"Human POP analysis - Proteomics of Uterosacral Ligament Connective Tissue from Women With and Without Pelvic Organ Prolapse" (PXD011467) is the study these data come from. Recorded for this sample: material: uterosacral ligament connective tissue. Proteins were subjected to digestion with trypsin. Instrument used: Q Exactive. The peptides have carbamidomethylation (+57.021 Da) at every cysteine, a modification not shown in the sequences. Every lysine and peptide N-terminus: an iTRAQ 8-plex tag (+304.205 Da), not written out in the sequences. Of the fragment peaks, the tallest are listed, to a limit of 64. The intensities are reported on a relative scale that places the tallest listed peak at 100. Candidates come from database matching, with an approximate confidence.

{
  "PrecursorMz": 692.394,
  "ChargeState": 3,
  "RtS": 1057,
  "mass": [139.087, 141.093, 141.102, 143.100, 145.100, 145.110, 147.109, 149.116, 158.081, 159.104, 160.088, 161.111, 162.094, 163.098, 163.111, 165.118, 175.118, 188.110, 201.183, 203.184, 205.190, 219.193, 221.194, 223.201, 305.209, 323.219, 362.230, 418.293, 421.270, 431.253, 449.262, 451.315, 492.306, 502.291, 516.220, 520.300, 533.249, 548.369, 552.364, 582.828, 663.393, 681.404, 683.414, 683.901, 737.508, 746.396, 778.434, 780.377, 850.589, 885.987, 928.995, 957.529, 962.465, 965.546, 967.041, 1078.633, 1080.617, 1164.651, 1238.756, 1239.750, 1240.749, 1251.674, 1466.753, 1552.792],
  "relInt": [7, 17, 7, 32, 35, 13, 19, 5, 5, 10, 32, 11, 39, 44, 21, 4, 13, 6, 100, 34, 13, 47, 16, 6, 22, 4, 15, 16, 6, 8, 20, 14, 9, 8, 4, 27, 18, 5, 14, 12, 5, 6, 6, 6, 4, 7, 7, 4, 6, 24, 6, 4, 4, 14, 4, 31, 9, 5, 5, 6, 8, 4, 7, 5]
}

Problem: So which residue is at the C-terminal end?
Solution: K (lysine).

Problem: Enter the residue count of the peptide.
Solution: 11 amino acid residues.

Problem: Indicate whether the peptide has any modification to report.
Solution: Negative.

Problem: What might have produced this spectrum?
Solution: GSAPESEKETK (99%)

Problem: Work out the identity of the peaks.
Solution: y1+ 451.32; y2+ 552.36; y3+ 681.40; y8++ 778.43; b1+ 362.23; b2+ 449.26; b3+ 520.30; b5+ 746.40; b7+ 962.47; y3-H2O+ 663.39; b2-H2O+ 431.25; b3-H2O+ 502.29; a2+ 421.27; a3+ 492.31; whole tag 305.21